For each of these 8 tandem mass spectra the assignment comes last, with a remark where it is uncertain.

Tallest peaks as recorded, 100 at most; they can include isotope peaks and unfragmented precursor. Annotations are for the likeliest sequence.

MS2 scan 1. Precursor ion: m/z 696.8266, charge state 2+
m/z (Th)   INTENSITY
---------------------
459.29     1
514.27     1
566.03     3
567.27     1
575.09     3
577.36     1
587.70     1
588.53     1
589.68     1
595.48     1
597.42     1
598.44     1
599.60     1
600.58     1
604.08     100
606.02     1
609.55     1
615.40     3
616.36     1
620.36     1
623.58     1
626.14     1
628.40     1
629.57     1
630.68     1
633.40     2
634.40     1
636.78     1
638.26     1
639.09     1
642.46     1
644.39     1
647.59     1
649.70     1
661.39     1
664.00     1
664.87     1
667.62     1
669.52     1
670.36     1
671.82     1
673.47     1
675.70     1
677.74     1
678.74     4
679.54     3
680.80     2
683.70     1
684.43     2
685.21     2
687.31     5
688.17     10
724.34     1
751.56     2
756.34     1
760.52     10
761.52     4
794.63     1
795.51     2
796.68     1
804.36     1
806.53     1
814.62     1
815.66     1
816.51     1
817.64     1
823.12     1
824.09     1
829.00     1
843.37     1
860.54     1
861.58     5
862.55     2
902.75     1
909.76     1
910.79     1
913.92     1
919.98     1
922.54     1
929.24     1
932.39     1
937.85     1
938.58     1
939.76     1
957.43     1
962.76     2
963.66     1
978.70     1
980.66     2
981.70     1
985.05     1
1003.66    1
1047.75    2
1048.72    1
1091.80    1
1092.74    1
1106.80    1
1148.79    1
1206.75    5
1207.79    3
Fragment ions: no ion series assigned
Matches: unassigned
Precursor neutral mass: 1391.639 Da

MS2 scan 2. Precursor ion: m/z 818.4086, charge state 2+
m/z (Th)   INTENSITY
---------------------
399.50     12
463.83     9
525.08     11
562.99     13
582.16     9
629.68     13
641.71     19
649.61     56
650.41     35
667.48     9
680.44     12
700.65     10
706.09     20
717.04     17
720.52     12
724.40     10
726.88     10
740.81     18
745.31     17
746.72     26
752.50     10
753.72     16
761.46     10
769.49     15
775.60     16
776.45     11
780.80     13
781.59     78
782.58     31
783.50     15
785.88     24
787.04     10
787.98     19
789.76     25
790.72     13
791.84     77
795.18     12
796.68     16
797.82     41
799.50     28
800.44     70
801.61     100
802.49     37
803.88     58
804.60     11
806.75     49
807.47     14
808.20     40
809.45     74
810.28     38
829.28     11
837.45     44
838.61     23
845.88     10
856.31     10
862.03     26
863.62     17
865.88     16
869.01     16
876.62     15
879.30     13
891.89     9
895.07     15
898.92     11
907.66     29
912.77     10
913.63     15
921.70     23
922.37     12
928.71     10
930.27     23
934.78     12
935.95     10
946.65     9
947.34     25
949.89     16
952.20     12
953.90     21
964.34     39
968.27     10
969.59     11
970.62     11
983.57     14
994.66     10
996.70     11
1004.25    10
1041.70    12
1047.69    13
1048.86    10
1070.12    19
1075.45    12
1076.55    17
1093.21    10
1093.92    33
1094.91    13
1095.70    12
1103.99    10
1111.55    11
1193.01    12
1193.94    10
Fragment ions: no ion series assigned
Matches: not identified
Precursor neutral mass: 1634.803 Da

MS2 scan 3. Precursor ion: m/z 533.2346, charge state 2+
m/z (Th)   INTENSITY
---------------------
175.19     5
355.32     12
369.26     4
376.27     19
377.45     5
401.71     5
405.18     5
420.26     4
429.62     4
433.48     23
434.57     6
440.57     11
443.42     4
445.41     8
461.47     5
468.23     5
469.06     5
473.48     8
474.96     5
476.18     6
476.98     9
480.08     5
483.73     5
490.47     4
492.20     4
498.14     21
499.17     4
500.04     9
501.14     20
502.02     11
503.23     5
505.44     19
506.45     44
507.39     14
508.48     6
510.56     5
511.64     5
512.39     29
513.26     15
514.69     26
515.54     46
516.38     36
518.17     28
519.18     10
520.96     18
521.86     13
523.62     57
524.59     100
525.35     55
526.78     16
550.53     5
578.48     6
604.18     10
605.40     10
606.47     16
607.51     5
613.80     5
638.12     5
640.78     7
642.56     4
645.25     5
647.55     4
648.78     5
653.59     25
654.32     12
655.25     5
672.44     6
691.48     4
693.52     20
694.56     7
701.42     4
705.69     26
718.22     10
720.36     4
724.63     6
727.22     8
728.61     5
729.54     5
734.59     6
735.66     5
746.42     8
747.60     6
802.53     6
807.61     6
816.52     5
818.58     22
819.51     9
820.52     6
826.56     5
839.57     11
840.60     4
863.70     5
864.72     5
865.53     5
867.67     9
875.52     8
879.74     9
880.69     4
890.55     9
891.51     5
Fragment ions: 175.19 = y1, 376.27 = y4, 505.44 = y5, 606.47 = y6, 693.52 = y7, 879.74 = y8, 440.57 = y8²⁺, 355.32 = b3-H2O, 672.44 = b6-H2O, 816.52 = b8-H2O, 524.59 = prec-H2O²⁺, 377.45 = y4+i, 607.51 = y6+i, 694.56 = y7+i, 880.69 = y8+i
Matches:
  EGWSTEGSGR, probability 0.85
PTMs: none
Backbone bonds with an ion: 6 of 9
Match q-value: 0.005
Protein: Protein kinase domain-containing protein (SELMODRAFT_174753, D8RVV4)
Protein positions: 423-432
Precursor neutral mass: 1064.455 Da

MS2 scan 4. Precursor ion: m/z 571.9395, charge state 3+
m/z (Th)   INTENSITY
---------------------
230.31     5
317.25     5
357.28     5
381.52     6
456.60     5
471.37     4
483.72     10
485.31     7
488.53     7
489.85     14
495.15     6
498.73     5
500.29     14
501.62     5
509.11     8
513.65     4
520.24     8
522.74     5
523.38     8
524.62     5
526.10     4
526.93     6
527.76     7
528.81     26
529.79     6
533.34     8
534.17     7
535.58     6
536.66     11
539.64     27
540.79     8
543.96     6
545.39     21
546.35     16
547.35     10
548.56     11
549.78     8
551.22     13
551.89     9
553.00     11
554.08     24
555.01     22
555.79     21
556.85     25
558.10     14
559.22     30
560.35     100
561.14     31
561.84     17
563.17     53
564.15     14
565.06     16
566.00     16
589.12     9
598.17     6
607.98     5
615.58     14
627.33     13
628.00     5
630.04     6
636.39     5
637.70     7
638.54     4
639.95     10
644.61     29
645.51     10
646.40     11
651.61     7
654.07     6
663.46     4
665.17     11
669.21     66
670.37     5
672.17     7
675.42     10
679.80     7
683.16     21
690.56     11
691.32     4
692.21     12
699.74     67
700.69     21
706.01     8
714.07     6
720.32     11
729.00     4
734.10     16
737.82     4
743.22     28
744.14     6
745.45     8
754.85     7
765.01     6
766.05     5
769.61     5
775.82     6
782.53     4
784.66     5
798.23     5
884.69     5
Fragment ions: 500.29 = y5, 699.74 = y14²⁺, 317.25 = b3, 627.33 = b13-H2O²⁺ or a6, 743.22 = y7 or y15²⁺, 566.00 = prec-H2O³⁺
Matches:
  DNSPIKDGGSQDGQPAK, probability 0.70
Precursor neutral mass: 1712.797 Da

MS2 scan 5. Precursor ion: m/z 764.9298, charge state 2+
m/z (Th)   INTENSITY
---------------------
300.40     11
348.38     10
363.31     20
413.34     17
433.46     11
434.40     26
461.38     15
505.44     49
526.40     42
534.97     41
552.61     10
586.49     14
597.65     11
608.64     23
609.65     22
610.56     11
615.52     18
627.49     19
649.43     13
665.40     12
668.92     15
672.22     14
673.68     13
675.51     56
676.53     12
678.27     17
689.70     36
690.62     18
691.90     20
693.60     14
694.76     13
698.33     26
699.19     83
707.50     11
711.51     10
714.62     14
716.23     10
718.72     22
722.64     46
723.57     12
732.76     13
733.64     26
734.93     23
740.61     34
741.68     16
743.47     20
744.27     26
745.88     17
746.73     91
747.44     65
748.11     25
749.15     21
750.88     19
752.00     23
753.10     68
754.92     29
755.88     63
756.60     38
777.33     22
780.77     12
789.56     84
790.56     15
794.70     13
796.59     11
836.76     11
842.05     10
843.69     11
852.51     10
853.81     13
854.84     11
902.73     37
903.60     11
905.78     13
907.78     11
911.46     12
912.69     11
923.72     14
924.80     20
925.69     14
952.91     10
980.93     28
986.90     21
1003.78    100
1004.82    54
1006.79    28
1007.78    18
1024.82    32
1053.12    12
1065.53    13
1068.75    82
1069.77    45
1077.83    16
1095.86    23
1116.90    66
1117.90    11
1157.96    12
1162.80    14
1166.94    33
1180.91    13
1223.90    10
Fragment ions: 363.31 = y3, 434.40 = y4, 505.44 = y5, 675.51 = y7, 789.56 = y8, 902.73 = y9, 1003.78 = y10, 1116.90 = y11, 615.52 = y12²⁺, 672.22 = y13²⁺, 300.40 = b3, 413.34 = b4, 526.40 = b5, 627.49 = b6, 740.61 = b7, 1024.82 = b10, 1095.86 = b11, 1166.94 = b12, 1223.90 = b13, 722.64 = b7-H2O, 1006.79 = b10-H2O, 1077.83 = b11-H2O, 755.88 = prec-H2O²⁺, 676.53 = y7+i, 723.57 = b7-H2O+i, 741.68 = b7+i, 790.56 = y8+i, 903.60 = y9+i, 1004.82 = y10+i, 1117.90 = y11+i
Matches:
  DALLITINGIAAGMR, probability 0.99
PTMs: none
Backbone bonds with an ion: 11 of 14
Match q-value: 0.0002
Precursor neutral mass: 1527.845 Da

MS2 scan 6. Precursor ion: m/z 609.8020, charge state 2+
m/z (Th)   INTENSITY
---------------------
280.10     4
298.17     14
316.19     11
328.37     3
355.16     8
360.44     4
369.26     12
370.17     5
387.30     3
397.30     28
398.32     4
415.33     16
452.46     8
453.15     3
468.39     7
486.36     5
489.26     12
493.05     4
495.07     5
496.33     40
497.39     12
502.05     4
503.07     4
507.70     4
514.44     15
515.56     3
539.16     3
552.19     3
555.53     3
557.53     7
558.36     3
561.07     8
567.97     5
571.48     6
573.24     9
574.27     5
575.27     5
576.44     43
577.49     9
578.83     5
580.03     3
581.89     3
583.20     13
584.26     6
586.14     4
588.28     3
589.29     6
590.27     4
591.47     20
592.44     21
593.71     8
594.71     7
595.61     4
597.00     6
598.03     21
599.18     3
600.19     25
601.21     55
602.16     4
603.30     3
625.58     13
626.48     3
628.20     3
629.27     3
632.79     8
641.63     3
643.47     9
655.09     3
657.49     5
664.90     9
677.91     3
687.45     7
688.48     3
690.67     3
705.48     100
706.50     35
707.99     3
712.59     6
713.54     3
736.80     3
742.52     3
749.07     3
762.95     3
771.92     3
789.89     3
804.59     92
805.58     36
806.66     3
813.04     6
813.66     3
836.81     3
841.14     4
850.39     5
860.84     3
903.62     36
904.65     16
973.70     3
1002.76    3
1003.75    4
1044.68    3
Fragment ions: no ion series assigned
Matches: unassigned
Precursor neutral mass: 1217.589 Da

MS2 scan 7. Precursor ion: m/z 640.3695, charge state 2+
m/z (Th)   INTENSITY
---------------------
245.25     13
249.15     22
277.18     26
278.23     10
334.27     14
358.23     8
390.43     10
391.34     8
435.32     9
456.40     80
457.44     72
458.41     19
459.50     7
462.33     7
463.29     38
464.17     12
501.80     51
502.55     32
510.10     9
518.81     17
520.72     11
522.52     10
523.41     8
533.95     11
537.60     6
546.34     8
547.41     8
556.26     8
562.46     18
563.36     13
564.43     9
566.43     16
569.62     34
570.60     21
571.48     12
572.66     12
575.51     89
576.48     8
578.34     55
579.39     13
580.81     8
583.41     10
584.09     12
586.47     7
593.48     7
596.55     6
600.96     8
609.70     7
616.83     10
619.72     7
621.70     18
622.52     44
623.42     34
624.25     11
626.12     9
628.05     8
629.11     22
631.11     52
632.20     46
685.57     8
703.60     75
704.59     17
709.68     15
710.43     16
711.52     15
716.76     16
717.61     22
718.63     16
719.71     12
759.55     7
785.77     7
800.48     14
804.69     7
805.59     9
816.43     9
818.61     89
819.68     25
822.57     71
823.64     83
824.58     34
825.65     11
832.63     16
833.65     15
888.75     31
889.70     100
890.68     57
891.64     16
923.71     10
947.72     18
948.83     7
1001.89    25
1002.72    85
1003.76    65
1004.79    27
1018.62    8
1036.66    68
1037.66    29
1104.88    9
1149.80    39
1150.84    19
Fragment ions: no ion series assigned
Matches: unassigned
Precursor neutral mass: 1278.724 Da

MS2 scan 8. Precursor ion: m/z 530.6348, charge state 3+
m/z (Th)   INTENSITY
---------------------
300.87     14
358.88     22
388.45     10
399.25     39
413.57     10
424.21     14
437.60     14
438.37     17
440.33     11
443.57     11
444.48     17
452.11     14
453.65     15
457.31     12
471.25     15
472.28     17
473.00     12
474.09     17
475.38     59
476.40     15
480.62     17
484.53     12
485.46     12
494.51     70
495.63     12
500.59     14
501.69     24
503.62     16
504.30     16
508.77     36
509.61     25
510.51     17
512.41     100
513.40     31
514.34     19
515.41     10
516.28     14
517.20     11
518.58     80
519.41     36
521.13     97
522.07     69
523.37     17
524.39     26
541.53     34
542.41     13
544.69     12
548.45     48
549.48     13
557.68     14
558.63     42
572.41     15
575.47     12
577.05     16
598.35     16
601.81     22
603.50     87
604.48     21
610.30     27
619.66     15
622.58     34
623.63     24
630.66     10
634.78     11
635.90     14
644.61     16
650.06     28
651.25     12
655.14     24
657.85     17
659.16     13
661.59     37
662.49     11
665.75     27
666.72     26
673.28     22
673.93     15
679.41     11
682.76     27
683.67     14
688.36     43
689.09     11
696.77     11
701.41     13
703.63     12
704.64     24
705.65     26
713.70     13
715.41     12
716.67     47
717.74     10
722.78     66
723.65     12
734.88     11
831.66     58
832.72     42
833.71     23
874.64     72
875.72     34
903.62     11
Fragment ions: 516.28 = y5, 603.50 = y6, 508.77 = y10²⁺, 558.63 = y11²⁺, 622.58 = y12²⁺, 716.67 = y14²⁺, 475.38 = b5, 661.59 = b7, 494.51 = b10²⁺, 722.78 = b15²⁺, 476.40 = b5+i, 604.48 = y6+i, 662.49 = b7+i
Matches:
  ASTSKVSTKPSSKPGK, probability 0.65
Precursor neutral mass: 1588.883 Da

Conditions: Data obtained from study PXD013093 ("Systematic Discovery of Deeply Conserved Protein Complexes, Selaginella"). Organism of origin: Selaginella moellendorffii. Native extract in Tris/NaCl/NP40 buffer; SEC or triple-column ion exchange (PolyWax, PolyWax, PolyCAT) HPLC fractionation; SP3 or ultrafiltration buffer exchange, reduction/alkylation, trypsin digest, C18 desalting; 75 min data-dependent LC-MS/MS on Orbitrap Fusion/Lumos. The proteins underwent trypsin digestion. Measurements were performed with Orbitrap Fusion Lumos as the instrument. Expect fragment mass errors of up to 0.5 m/z.